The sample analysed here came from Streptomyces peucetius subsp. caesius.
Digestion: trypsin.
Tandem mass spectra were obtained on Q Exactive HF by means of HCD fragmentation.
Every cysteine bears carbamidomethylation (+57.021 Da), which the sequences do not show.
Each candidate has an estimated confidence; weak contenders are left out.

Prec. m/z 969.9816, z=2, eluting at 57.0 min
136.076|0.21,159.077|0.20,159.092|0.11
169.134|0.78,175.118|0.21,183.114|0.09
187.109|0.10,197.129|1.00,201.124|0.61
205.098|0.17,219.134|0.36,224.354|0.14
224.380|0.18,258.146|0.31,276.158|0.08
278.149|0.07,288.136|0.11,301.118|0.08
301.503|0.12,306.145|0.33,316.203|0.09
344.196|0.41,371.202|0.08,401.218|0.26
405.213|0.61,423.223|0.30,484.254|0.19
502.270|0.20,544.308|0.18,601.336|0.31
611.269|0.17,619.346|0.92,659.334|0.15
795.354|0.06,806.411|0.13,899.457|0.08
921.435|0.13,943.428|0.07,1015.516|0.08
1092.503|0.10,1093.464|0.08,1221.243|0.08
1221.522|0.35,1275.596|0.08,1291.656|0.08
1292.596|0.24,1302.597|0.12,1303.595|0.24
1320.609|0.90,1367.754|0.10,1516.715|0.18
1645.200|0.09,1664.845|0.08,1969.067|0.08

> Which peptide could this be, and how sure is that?
KAGTSVDFDGNEVPVFGTV, probability 99%

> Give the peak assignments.
159.077: int(GT), 169.134: int(VP-CO), 183.114: b2-NH3, 187.109: int(SV), 197.129: int(VP), 201.124: y2-H2O, 205.098: int(FG), 219.134: y2, 258.146: y3-H2O, 276.158: y3, 288.136: int(FGT-H2O), 306.145: int(FGT), 344.196: int(PVF), 401.218: int(PVFG), 405.213: y4-H2O, 423.223: y4, 502.270: int(PVFGT), 544.308: b6, 601.336: y6-H2O, 611.269: b12^2, 619.346: y6, 659.334: b7, 806.411: b8, 921.435: b9, 1092.503: b11, 1221.522: b12, 1302.597: b13-H2O, 1303.595: b13-NH3, 1320.609: b13, 1516.715: b15

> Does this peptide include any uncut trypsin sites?
1 missed: after K1.